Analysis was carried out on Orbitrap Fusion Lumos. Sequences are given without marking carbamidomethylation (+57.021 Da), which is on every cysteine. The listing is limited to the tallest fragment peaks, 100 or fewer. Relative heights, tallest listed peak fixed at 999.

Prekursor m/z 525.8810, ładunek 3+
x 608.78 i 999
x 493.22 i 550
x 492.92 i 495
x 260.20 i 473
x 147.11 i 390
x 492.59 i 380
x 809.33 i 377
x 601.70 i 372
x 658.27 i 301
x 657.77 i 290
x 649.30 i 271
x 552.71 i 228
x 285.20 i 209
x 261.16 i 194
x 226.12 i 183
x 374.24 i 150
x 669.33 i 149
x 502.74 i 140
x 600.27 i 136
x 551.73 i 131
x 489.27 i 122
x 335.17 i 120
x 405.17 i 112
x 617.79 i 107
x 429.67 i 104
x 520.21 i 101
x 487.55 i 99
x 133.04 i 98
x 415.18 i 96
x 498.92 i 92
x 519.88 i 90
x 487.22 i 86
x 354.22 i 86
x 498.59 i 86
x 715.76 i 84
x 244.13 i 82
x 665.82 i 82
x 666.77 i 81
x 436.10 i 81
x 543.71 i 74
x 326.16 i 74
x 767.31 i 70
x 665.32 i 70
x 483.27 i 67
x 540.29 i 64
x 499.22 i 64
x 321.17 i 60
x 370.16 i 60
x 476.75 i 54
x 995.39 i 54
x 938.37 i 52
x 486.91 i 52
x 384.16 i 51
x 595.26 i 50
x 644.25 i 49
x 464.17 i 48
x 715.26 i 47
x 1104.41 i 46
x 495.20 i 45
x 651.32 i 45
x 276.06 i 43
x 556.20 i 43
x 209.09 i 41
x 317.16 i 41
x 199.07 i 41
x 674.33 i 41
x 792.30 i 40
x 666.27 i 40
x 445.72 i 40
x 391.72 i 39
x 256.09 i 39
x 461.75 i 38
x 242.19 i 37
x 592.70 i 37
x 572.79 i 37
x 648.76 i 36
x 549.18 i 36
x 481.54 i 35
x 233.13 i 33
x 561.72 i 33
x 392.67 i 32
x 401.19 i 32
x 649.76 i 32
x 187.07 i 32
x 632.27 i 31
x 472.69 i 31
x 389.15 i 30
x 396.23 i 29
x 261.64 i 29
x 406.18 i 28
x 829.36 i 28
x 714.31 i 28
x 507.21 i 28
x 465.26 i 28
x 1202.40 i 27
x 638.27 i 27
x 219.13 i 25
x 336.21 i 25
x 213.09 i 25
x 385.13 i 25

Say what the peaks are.
y1 at 147.11, y2 at 261.16, y3 at 374.24, y4 at 489.27, y5 at 649.30, y6 at 809.33, y6 2+ at 405.17, y7 at 938.37, y8 at 995.39, b2 at 285.20, b5 at 638.27, b6 at 767.31, b6 2+ at 384.16, b7 2+ at 464.17, b9 at 1202.40, b9 2+ at 601.70, b11 2+ at 715.26, y2-NH3 at 244.13, y5-NH3 at 632.27, y6-NH3 at 792.30, b3-H3PO4 at 354.22, b4-H3PO4 at 483.27, b5-H3PO4 at 540.29, b6-H3PO4 at 669.33, b6-H3PO4 2+ at 335.17, b7-H3PO4 at 829.36, b7-H3PO4 2+ at 415.18, b8-H3PO4 2+ at 495.20, b9-H3PO4 at 1104.41, b9-H3PO4 2+ at 552.71, b9-H2O 2+ at 592.70, b11-H3PO4 2+ at 666.27, p-H3PO4 3+ at 493.22, p-H2O 3+ at 519.88, p-NH3 3+ at 520.21, int EG at 187.07, int CD at 276.06, int CDL at 389.15, int CCD at 436.10, int CCDL at 549.18, imm C(cam) at 133.04

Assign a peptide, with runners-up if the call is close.
RKS[+79.9663]EGECCDLNK
Confidence in the match: 0.99

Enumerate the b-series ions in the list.
b2, b5, b6, b7, b9 and b11.

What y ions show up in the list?
y1, y2, y3, y4, y5, y6, y7 and y8.